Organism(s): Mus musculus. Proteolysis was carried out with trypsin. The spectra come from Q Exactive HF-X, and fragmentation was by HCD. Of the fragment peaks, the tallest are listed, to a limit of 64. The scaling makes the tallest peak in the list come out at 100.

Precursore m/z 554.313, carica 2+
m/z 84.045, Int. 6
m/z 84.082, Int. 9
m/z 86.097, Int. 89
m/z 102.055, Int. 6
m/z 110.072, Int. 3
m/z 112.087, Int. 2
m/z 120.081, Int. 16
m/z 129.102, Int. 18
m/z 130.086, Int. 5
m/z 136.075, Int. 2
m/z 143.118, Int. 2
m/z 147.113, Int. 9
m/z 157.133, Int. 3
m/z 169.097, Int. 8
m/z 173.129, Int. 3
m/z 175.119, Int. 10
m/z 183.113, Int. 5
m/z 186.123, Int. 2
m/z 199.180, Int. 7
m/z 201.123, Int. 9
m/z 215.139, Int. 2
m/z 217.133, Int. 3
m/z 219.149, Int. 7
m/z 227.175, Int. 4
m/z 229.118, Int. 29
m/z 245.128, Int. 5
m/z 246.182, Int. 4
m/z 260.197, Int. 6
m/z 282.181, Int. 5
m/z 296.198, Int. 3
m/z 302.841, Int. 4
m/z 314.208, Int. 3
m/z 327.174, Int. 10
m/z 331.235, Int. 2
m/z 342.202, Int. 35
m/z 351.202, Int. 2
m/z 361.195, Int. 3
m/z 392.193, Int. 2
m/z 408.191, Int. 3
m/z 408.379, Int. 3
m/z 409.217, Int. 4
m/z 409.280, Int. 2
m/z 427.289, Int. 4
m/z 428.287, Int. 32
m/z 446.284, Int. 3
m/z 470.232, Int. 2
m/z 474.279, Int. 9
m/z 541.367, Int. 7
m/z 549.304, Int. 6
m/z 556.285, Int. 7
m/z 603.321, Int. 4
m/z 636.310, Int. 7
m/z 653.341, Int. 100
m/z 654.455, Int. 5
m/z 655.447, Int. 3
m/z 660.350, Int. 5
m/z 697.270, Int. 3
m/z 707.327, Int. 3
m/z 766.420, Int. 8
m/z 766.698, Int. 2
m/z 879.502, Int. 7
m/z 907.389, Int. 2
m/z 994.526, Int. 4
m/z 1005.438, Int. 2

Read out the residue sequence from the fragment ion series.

Neutral precursor mass: 1106.611 Da, from m/z 554.313 at charge 2+.

y series, read from the C-terminus, beginning at water plus a proton (19.018):
y1 175.119: +156.101 = R
y3 409.217: +234.098 = a mass that would fit A + Y, or F + S, or H + P
y4 556.285: +147.068 = F
y5 653.341: +97.056 = P
y6 766.420: +113.079 = L/I
y7 879.502: +113.082 = L/I
y8 994.526: +115.024 = D
Intact peptide (MH+) less the final y ion: 113.09 = L/I

Series: b; read from: N-terminus; start: a proton (1.007):
b2 229.118: +228.111 = a mass that would fit D + L/I, or E + V, or M + P
b3 342.202: +113.084 = L/I

These steps get as far as LDLLPF{234.098}R, leaving the gaps open. Any L could be I.

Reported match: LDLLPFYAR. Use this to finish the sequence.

The gap of 234.098 is YA, calculated 234.100.
Peptide mass: 1106.612 Da (calculated).

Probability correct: 0.99
Ion assignments: {"86.097": "imm L/I", "112.087": "imm R-NH3", "120.081": "imm F", "136.075": "imm Y", "175.119": "y1", "199.180": "internal LL-CO", "201.123": "a2", "217.133": "internal PF-CO", "227.175": "internal LL", "229.118": "b2", "245.128": "internal PF", "314.208": "a3", "327.174": "y5²⁺", "342.202": "b3", "392.193": "y3-NH3", "408.191": "internal PFY", "409.217": "y3", "556.285": "y4", "636.310": "y5-NH3", "653.341": "y5", "766.420": "y6", "879.502": "y7", "994.526": "y8"}